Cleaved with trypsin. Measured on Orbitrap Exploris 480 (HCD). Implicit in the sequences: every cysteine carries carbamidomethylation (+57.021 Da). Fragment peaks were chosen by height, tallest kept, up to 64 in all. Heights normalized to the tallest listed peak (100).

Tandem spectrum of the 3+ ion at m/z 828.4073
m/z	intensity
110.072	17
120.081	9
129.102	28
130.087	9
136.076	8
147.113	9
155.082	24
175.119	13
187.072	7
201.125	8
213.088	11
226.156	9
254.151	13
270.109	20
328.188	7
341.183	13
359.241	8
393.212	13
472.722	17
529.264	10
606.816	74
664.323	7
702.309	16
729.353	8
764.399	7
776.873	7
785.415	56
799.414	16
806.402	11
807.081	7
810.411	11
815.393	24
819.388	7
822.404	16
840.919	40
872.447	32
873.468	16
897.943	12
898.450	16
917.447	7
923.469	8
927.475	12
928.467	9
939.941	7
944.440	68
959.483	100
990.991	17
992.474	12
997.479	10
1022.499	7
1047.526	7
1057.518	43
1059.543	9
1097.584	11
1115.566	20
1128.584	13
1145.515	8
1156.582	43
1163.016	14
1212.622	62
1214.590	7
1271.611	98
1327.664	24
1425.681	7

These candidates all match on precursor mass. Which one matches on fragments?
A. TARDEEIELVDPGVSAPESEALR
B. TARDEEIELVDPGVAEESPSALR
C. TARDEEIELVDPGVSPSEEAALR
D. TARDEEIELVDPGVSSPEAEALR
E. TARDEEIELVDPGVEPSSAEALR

TARDEEIELVDPGVSSPEAEALR, option D. Number of matched b and y ions: 19 for A, 17 for B, 20 for C, 22 for D and 17 for E.

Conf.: 90%
Peak assignments: 155.08 (b2-H2O); 175.12 (y1); 213.09 (int(DP)); 254.15 (int(PGV)); 270.11 (int(DPG)); 328.19 (int(LVD)); 341.18 (int(PGVS)); 359.24 (y3); 393.21 (y7^2); 472.72 (b8^2); 529.26 (b9^2); 606.82 (y12^2); 664.32 (y13^2); 702.31 (b6); 785.42 (y7); 806.40 (b15^2); 815.39 (b7); 822.40 (parent-H2O^3); 840.92 (b16-H2O^2); 872.45 (y8); 898.45 (b17^2); 944.44 (b8); 959.48 (y9); 1057.52 (b9); 1115.57 (y11); 1156.58 (b10); 1212.62 (y12); 1271.61 (b11); 1327.66 (y13); 1425.68 (b13)